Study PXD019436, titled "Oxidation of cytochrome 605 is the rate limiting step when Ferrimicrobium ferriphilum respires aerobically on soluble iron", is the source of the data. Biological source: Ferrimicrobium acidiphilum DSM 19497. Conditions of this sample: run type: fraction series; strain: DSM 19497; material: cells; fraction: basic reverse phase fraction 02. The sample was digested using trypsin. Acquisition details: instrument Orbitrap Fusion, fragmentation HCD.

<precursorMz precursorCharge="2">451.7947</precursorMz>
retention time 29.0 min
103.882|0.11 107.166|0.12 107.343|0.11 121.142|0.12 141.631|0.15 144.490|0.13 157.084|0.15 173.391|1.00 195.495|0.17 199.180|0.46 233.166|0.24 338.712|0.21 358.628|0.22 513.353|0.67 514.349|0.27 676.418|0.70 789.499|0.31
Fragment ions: 513.353 -> y4; 676.418 -> y5; 338.712 -> y5²⁺; 789.499 -> y6; 199.180 -> a2
Ranking:
- ILYPLKR (strong)
Precursor mass error: -0.1 ppm
Share of listed intensity explained: 46%
Bond coverage: 3 of 6
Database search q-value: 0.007
Protein: Dimethyl sulfoxide reductase DmsA (dmsA, A0A0D8FXE4)
Residues: 122-128
Organism: Ferrimicrobium acidiphilum
Observed mass: 901.575 Da